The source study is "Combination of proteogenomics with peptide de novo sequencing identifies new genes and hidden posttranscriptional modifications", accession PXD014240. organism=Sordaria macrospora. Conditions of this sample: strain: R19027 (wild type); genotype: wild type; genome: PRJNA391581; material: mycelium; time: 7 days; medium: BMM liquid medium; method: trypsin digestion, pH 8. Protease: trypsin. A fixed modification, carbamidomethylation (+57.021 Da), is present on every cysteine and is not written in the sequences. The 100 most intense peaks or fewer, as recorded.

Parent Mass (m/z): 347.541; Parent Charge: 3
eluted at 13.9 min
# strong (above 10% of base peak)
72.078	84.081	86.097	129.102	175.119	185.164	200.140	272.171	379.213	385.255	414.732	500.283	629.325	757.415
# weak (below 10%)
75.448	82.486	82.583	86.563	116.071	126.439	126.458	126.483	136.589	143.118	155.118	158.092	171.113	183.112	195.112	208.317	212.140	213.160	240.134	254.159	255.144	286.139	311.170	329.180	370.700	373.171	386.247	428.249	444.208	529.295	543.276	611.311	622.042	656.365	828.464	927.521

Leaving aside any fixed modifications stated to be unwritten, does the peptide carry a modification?
Negative.

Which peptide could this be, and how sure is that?
LVAKEDIPR [firm]

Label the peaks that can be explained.
m/z 84.08: K-NH3 immonium
m/z 86.10: L/I immonium
m/z 136.59: y2^2
m/z 143.12: internal VA-CO
m/z 158.09: y1-NH3
m/z 171.11: internal VA
m/z 175.12: y1
m/z 185.16: a2
m/z 200.14: internal AK
m/z 213.16: b2
m/z 254.16: y2-H2O
m/z 255.14: y2-NH3
m/z 272.17: y2
m/z 311.17: internal AKE-H2O
m/z 329.18: internal AKE
m/z 370.70: y6-NH3^2
m/z 373.17: internal KED
m/z 379.21: y6^2
m/z 385.26: y3
m/z 414.73: y7^2
m/z 428.25: internal VAKE
m/z 444.21: internal AKED
m/z 500.28: y4
m/z 611.31: y5-H2O
m/z 629.33: y5
m/z 656.37: b6
m/z 757.42: y6
m/z 828.46: y7
m/z 927.52: y8